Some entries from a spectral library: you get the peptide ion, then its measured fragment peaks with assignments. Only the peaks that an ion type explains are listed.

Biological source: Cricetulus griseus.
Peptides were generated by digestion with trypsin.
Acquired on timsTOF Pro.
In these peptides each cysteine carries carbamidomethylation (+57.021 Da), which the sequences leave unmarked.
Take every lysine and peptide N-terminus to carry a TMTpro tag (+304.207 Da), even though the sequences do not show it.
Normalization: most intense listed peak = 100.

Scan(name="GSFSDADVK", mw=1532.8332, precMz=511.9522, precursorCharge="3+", peaks=[(120.081, 100, "imm(F)"), (449.267, 43, "b2"), (451.319, 31, "y1"), (596.336, 17, "b3"), (798.397, 17, "b5"), (568.337, 15, "a3"), (665.358, 14, "b4-H2O"), (421.272, 9, "a2"), (362.235, 8, "b1"), (550.389, 6, "y2"), (683.365, 6, "b4"), (431.256, 5, "b2-H2O"), (984.466, 2, "b7"), (780.385, 2, "b5-H2O"), (655.371, 1, "a4")])
Estimated confidence: very high

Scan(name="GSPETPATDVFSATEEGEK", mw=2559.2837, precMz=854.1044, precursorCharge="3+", peaks=[(776.408, 100, "b5"), (637.383, 44, "y3"), (766.428, 33, "y4"), (675.365, 25, "b4"), (385.172, 24, "internal PATD"), (120.081, 22, "imm(F)"), (895.471, 20, "y5"), (1259.644, 16, "b10"), (944.499, 14, "b7"), (451.319, 13, "y1"), (996.521, 12, "y6"), (1160.570, 12, "b9"), (748.417, 11, "y4-H2O"), (758.394, 10, "b5-H2O"), (580.359, 9, "y2"), (484.238, 6, "internal PATDV"), (1154.575, 5, "y8"), (1049.534, 4, "y7-H2O"), (362.240, 3, "b1"), (360.140, 3, "internal TEE"), (1283.640, 3, "y9-H2O"), (877.461, 3, "y5-H2O"), (1301.652, 3, "y9"), (1045.556, 3, "b8")])
Estimated confidence: very high